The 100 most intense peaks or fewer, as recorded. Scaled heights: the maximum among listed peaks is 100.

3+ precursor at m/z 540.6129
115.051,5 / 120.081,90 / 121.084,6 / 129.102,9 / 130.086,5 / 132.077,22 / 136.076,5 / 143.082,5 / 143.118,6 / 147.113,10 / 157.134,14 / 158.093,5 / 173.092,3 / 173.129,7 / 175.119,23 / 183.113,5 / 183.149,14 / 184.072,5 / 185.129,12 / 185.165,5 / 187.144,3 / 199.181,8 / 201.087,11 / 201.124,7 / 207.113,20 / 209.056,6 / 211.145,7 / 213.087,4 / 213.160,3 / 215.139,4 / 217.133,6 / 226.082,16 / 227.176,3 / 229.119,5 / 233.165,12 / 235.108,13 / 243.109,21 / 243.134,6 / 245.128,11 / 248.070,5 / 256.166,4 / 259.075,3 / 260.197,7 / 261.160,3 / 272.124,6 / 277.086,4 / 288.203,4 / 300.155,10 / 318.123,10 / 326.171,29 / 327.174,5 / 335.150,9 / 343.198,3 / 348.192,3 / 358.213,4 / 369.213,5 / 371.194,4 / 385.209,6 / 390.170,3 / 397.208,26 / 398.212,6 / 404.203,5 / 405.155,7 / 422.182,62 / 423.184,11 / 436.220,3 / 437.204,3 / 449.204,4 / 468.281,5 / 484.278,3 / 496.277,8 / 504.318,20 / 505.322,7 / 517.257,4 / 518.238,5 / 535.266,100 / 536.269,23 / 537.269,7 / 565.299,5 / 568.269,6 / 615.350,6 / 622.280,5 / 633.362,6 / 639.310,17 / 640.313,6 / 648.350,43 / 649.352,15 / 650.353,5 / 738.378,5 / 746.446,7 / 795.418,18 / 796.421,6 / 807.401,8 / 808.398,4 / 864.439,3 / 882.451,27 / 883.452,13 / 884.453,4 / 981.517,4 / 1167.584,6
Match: NQPLDAVSFILSC(cam)R
Match confidence: very strong, 99%
Molecular formula: C70H114N20O22S
Error: +1.9 ppm
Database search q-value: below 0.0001
From protein: Bisucaberin biosynthesis protein C (bibC, B6EP94)
Taxon: Aliivibrio salmonicida
Neutral mass: 1618.817 Da
Peaks accounted for: 535.266 = y4 | 120.081 = Imm-F | 422.182 = y3 | 648.350 = y5 | 326.171 = internal PLD | 882.451 = y7 | 397.208 = internal PLDA | 175.119 = y1 | 536.269 = y4 iso1 | 243.109 = b2 | 207.113 = internal SF-CO | 795.418 = y6 | 639.310 = b6 | 226.082 = b2-NH3 | 649.352 = y5 iso1 | 183.149 = internal PL-CO | 883.452 = y7 iso1 | 235.108 = internal SF | 233.165 = internal FI-CO | 423.184 = y3 iso1 | 318.123 = y2-NH3 | 300.155 = internal LDA | 335.150 = y2 | 199.181 = internal IL-CO | 807.401 = b8-H2O | 496.277 = internal PLDAV | 211.145 = internal PL | 173.129 = internal LS-CO | 201.124 = internal LS | 537.269 = y4 iso2 | 405.155 = y3-NH3 | 796.421 = y6 iso1 | 640.313 = b6 iso1 | 121.084 = Imm-F iso1 | 568.269 = b5 | 398.212 = internal PLDA iso1 | 1167.584 = y10 | 327.174 = internal PLD iso1 | 738.378 = b7 | 183.113 = internal LS-H2O | 650.353 = y5 iso2 | 229.119 = internal LD | 622.280 = b6-NH3 | 158.093 = y1-NH3 | 248.070 = internal SC(cam) | 518.238 = y4-NH3 | 808.398 = b8-H2O iso1 | 884.453 = y7 iso2 | 981.517 = y8 | 517.257 = y4-H2O | 261.160 = internal FI | 436.220 = b4-NH3 | 348.192 = internal SFI | 227.176 = internal IL | 864.439 = y7-H2O
Probable second peptide in the scan: LAAEVLEM(ox)IEPFIK/3 at m/z 540.30, with 147.113 = y1 | 185.129 = b2 | 256.166 = b3 | 260.197 = y2 | 385.209 = b4 | 484.278 = b5 | 504.318 = y4 | 633.362 = y5 | 746.446 = y6

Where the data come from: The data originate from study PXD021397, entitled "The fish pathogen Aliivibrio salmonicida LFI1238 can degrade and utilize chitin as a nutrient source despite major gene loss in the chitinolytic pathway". Material from Aliivibrio salmonicida LFI1238 was analysed. Conditions of this sample: strain: LFI1238; medium: minimal medium with 1% beta-chitin as sole carbon source; time: mid-exponential phase. Enzymatic digestion was performed using trypsin. Mass spectrometer: Q Exactive. Fragmentation method: HCD.